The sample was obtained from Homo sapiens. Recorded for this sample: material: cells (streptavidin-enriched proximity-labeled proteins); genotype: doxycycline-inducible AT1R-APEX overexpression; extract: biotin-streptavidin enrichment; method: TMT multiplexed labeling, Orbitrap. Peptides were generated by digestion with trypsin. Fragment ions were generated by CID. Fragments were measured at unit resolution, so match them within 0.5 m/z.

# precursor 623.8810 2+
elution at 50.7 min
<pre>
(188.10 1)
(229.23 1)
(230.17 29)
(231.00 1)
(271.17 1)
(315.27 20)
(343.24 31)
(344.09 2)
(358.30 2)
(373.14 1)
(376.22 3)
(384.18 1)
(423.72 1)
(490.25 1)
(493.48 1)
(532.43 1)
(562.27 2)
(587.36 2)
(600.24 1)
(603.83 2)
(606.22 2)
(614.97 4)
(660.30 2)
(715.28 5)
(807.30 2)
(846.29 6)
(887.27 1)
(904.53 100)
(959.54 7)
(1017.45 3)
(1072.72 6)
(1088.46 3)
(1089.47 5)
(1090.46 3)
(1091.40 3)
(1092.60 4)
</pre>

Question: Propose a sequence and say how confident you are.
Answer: (tmt)-IPFQMLLR (high)

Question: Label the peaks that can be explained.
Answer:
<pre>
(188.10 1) unknown
(229.23 1) unknown
(230.17 29) unknown
(231.00 1) unknown
(271.17 1) unknown
(315.27 20) a1
(343.24 31) b1
(344.09 2) unknown
(358.30 2) unknown
(373.14 1) unknown
(376.22 3) unknown
(384.18 1) unknown
(423.72 1) unknown
(490.25 1) unknown
(493.48 1) unknown
(532.43 1) unknown
(562.27 2) unknown
(587.36 2) unknown
(600.24 1) unknown
(603.83 2) unknown
(606.22 2) unknown
(614.97 4) p-H2O++
(660.30 2) unknown
(715.28 5) b4
(807.30 2) unknown
(846.29 6) b5
(887.27 1) unknown
(904.53 100) y7
(959.54 7) b6
(1017.45 3) unknown
(1072.72 6) b7
(1088.46 3) unknown
(1089.47 5) unknown
(1090.46 3) unknown
(1091.40 3) unknown
(1092.60 4) unknown
</pre>

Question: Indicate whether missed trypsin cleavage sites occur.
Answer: No, none.

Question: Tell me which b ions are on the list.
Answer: b1, b4, b5, b6 and b7.

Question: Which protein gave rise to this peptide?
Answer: Pyruvate carboxylase, mitochondrial (PC, P11498), residues 637 to 644.

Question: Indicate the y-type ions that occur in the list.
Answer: y7.